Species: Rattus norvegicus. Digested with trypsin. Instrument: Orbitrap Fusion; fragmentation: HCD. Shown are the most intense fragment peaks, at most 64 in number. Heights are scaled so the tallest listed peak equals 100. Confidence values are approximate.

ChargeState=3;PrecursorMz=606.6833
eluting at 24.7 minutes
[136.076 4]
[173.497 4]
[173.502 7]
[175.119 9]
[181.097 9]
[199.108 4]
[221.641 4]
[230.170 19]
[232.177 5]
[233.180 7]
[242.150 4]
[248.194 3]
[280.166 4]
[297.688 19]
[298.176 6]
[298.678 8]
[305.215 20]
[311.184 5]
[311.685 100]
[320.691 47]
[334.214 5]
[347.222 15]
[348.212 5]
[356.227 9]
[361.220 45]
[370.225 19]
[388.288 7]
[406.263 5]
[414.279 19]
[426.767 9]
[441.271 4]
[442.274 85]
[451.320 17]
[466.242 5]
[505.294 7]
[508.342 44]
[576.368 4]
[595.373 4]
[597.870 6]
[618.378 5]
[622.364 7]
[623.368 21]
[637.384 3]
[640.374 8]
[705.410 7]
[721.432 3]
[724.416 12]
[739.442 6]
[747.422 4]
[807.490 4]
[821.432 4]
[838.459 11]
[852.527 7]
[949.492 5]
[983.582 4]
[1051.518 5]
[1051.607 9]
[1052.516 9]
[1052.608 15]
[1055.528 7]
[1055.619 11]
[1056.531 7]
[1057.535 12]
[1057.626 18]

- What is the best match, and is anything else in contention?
  (+304.21)-HPTVLQNTDGK(+304.21)
Reliability: almost certain
Competing matches: -

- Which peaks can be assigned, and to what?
  int. PT-H2O: 181.10
int. PT: 199.11
b1++: 221.64
int. LQ: 242.15
int. PTV-H2O: 280.17
int. PTV: 298.18
tag ion: 305.22
b3-H2O++: 311.69
b3++: 320.69
b4-H2O++: 361.22
b4++: 370.23
a1: 414.28
b5++: 426.77
b1: 442.27
y1: 451.32
y2: 508.34
b3-H2O: 622.36
y3: 623.37
b3: 640.37
b4-H2O: 721.43
y4: 724.42
b4: 739.44
y5-NH3: 821.43
y5: 838.46
b5: 852.53
y6-NH3: 949.49